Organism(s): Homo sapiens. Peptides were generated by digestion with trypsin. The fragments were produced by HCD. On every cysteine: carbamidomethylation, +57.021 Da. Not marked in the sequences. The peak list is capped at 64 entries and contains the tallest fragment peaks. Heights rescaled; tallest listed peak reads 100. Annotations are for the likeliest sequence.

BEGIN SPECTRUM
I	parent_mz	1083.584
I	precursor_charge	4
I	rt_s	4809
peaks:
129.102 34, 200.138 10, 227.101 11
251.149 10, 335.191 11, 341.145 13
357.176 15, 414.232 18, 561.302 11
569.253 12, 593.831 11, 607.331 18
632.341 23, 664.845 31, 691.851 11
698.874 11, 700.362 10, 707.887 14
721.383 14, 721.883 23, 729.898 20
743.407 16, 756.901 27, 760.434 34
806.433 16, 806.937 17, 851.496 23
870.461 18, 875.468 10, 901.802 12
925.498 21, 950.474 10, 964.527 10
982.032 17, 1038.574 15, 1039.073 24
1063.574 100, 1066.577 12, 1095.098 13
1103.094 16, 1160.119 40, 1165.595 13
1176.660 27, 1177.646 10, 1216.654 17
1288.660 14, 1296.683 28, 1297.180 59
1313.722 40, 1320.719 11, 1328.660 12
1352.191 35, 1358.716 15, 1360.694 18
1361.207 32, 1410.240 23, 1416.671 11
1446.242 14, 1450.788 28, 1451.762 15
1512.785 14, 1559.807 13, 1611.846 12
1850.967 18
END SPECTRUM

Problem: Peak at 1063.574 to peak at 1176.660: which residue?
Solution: Spacing 113.086 -> leucine or isoleucine (L/I), residue mass 113.084.

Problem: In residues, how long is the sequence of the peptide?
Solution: 38 residues.

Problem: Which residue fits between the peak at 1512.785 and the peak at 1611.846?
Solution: A gap of 99.061 fits valine (V), residue mass 99.068.

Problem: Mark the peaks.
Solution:
851.50 → y7+
1063.57 → y9+
1176.66 → y10+
1313.72 → y11+
1450.79 → y12+
925.50 → y16++
982.03 → y17++
1038.57 → y18++
1103.09 → y19++
1160.12 → y20++
1216.65 → y21++
1296.68 → y22++
1360.69 → y23++
1410.24 → y24++
1559.81 → y27++
414.23 → b4+
561.30 → b5+
632.34 → b6+
760.43 → b7+
607.33 → b11++
1328.66 → b12+
664.85 → b12++
721.38 → b13++
1512.79 → b14+
756.90 → b14++
1611.85 → b15+
806.43 → b15++
870.46 → b16++
950.47 → b17++
1352.19 → y23-NH3++
743.41 → b7-NH3+
200.14 → internal AK
227.10 → internal PE
251.15 → internal LH
341.15 → internal PEN
357.18 → internal ENI
569.25 → internal PENID
721.88 → b13++ M+1
806.94 → b15++ M+1
1039.07 → y18++ M+1
1297.18 → y22++ M+1
1361.21 → y23++ M+1

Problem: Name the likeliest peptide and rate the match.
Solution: KLGDFAKPENIDLAVQCLNELITNALHHIPDVITYLSR
Confidence in the match: highly likely

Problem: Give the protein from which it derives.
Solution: Squalene synthase (FDFT1, P37268), residues 242 to 279.

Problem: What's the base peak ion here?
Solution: That's y9+ at m/z 1063.574, in other words the last 9 residues (PDVITYLSR), charge 1+.

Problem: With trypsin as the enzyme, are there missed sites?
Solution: Total missed: 1 (after K1).